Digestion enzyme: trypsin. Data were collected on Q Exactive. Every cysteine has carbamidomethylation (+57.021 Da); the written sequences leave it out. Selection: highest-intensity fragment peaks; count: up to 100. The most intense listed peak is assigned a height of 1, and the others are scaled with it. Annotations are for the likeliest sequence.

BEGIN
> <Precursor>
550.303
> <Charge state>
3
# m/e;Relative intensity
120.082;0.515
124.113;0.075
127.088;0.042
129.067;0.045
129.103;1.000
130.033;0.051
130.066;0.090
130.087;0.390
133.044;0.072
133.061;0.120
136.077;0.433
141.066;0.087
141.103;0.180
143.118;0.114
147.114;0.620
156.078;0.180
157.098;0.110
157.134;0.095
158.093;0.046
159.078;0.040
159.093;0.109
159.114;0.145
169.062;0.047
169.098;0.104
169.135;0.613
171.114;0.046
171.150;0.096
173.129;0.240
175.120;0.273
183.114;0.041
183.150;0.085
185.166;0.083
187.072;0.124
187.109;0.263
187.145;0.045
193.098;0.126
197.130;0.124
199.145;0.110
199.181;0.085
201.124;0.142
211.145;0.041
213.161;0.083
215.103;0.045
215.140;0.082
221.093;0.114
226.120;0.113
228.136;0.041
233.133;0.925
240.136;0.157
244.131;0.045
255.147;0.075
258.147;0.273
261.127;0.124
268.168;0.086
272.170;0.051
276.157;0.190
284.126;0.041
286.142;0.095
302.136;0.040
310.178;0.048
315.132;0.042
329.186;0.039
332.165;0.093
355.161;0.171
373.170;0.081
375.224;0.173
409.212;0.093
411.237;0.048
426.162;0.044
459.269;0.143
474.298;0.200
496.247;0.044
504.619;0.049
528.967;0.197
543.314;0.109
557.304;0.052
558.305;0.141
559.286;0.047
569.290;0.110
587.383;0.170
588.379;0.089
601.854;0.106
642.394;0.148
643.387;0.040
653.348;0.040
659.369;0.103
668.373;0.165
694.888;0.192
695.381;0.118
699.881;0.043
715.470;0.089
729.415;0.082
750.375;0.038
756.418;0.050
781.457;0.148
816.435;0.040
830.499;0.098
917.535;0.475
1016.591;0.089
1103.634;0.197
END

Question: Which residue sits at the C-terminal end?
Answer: K = lysine.

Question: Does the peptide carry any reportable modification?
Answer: The answer is yes: oxidation on M1.

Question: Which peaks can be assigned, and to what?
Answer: [(147.11, "y1 +K"), (276.16, "y2 +E"), (375.22, "y3 +V"), (474.30, "y4 +V"), (587.38, "y5 +I"), (715.47, "y6 +K"), (830.50, "y7 +D"), (917.54, "y8 +S"), (459.27, "y8 2+"), (1016.59, "y9 +V"), (1103.63, "y10 +S"), (601.85, "y11 2+ +V"), (659.37, "y12 2+ +D"), (694.89, "y13 2+ +A"), (261.13, "b2 +M[+15.9949]I"), (332.17, "b3 +A"), (129.10, "y1-H2O"), (130.09, "y1-NH3"), (258.15, "y2-H2O"), (130.07, "y2-NH3 2+"), (543.31, "y10-H2O 2+"), (197.13, "b2-CH4SO"), (268.17, "b3-CH4SO"), (233.13, "a2"), (528.97, "prec-CH4SO 3+"), (284.13, "DVS-H2O internal"), (286.14, "ADV internal"), (302.14, "DVS internal"), (373.17, "ADVS internal")]

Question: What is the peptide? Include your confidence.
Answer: M[+15.9949]IADVSVSDKIVVEK
Match confidence: 99%

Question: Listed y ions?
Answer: y1, y2, y3, y4, y5, y6, y7, y8, y9, y10, y11, y12 and y13.